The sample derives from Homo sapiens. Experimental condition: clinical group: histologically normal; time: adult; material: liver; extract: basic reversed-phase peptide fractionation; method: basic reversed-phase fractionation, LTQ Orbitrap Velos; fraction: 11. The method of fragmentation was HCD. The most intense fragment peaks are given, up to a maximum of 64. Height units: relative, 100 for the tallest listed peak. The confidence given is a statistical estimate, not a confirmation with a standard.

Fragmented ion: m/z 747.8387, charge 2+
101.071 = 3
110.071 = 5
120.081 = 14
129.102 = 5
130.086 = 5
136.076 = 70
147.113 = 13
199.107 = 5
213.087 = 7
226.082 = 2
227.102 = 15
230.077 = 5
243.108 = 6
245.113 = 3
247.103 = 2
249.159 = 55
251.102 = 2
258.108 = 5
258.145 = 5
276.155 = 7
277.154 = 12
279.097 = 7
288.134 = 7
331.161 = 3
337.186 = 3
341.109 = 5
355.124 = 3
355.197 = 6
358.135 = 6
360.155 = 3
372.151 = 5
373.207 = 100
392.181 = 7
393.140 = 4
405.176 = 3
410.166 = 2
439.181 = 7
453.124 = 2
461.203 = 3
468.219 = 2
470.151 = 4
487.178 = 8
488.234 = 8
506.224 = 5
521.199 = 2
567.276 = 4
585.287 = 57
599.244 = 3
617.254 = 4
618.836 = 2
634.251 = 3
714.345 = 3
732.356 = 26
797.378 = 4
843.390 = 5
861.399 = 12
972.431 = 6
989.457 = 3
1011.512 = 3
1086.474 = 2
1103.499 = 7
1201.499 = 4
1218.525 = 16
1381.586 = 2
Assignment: LYDNQEFPDPEK - 0.99
Modified residues: none; Error: -3.1 ppm; Cleavages seen: 11 of 11; Neutral mass: 1493.663 Da; Residues the ladder does not order: none
Annotation:
y1: 147.113
y2: 276.155
y3: 373.207
y4: 488.234
y5: 585.287
y6: 732.356
y7: 861.399
y8: 989.457
y9: 1103.499
y10: 1218.525
y11: 1381.586
b2: 277.154
b3: 392.181
b4: 506.224
y1-H2O: 129.102
y1-NH3: 130.086
y2-H2O: 258.145
y3-H2O: 355.197
y5-H2O: 567.276
y6-H2O: 714.345
y7-H2O: 843.390
y8-NH3: 972.431
y9-NH3: 1086.474
b5-NH3: 617.254
a2: 249.159
PE-CO internal: 199.107
PD internal: 213.087
PE internal: 227.102
DN internal: 230.077
NQ internal: 243.108
YD-CO internal: 251.102
QE internal: 258.108
YD internal: 279.097
DNQ internal: 358.135
FPD internal: 360.155
NQE internal: 372.151
YDN internal: 393.140
QEF internal: 405.176
PDPE internal: 439.181
DNQE internal: 487.178
YDNQ internal: 521.199
imm. Q: 101.071
imm. F: 120.081
imm. Y: 136.076